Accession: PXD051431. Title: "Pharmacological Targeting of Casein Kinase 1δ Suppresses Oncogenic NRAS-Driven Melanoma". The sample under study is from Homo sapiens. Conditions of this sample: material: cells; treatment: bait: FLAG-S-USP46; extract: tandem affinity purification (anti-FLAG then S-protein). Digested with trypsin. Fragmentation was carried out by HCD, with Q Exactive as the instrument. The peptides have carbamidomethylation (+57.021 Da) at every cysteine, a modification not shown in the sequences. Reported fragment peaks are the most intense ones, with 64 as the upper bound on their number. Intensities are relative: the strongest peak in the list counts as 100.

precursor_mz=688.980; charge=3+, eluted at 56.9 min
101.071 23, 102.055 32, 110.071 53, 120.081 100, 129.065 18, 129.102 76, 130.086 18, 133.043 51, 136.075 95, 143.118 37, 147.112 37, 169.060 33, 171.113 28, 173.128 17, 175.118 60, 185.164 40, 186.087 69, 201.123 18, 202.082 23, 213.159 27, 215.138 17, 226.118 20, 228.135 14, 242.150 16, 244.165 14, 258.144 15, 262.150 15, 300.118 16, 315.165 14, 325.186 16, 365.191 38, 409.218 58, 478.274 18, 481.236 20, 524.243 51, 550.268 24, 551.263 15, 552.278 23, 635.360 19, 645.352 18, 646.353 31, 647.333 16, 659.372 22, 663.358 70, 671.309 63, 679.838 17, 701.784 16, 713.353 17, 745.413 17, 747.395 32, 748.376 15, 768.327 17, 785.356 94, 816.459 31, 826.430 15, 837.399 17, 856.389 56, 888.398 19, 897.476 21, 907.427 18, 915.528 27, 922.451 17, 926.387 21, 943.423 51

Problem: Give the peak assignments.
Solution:
175.118 → y1
262.150 → y2
409.218 → y3
524.243 → y4
671.309 → y5
785.356 → y6
856.389 → y7
943.423 → y8
701.784 → y12^2+
186.087 → b2
550.268 → b5
663.358 → b6
768.327 → y6-17
926.387 → y8-17
169.060 → b2-17
645.352 → b6-18
635.360 → a6
228.135 → LN internal
242.150 → QL internal
300.118 → PSD internal
365.191 → LNH internal
478.274 → LNHI internal
101.071 → immonium Q
110.071 → immonium H
120.081 → immonium F
133.043 → immonium C(cam)

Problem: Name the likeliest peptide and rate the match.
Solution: GQLNHIPSDCSANFDFSR, probability 0.99

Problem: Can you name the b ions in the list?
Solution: b2, b5 and b6.

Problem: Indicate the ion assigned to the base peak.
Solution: The ion immonium F accounts for m/z 120.081: the immonium ion of phenylalanine.

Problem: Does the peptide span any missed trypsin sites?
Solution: No, none.

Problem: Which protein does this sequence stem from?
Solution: InaD-like protein (PATJ, Q8NI35), residues 62 to 79.